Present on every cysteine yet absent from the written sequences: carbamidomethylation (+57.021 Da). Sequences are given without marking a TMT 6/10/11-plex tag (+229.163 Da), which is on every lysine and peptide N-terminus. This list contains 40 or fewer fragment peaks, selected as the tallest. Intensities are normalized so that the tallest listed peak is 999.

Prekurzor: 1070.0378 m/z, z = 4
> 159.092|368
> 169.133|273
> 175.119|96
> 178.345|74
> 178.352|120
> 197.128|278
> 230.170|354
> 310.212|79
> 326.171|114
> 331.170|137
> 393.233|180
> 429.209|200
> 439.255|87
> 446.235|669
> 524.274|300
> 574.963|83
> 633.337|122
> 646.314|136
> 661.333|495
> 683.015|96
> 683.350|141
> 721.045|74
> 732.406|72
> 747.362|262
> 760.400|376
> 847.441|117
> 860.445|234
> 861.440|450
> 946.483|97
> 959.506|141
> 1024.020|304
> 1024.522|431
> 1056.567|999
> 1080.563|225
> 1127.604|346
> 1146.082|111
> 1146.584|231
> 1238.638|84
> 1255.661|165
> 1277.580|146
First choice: YMHVWSEDSKPVELMWSDETLQAPVLTAEPSSR 99%
Formula: C185[13C]8H296N44[15N]2O59S2
Calculated monoisotopic mass: 4276.1226 Da
Share of listed intensity explained: 95%
Backbone bonds with an ion: 19 of 32
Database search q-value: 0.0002
From protein: Alpha-1B-glycoprotein (A1bg, Q19LI2)
Species: Mus musculus
Precursor neutral mass: 4276.122 Da
Fragment ions: 159.092 is imm(W) | 169.133 is PV-28 internal | 175.119 is y1 | 197.128 is PV internal | 230.170 is tag ion | 310.212 is PVL internal | 326.171 is PVE internal | 331.170 is b3(2+) | 393.233 is b1 | 429.209 is y4-17 | 439.255 is PVEL internal | 446.235 is y4 | 524.274 is b2 | 633.337 is a3 | 646.314 is y6 | 661.333 is b3 | 683.015 is b13(3+) | 683.350 is b13(3+) iso1 | 732.406 is a4 | 747.362 is y7 | 760.400 is b4 | 860.445 is y8 | 861.440 is b10(2+) | 946.483 is b5 | 959.506 is y9 | 1024.020 is b13(2+) | 1024.522 is b13(2+) iso1 | 1056.567 is y10 | 1080.563 is b14(2+) | 1127.604 is y11 | 1146.082 is b15(2+) | 1146.584 is b15(2+) iso1 | 1238.638 is y12-17 | 1255.661 is y12 | 1277.580 is b8

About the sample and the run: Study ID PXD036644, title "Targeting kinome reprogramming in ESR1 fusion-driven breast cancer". Species listed for the study: Homo sapiens and Mus musculus. Conditions of this sample: material: patient-derived xenograft tumor; clinical group: ER-positive breast cancer; fraction: 05. Protease: trypsin. Mass spectrometer LTQ Orbitrap, fragmentation HCD.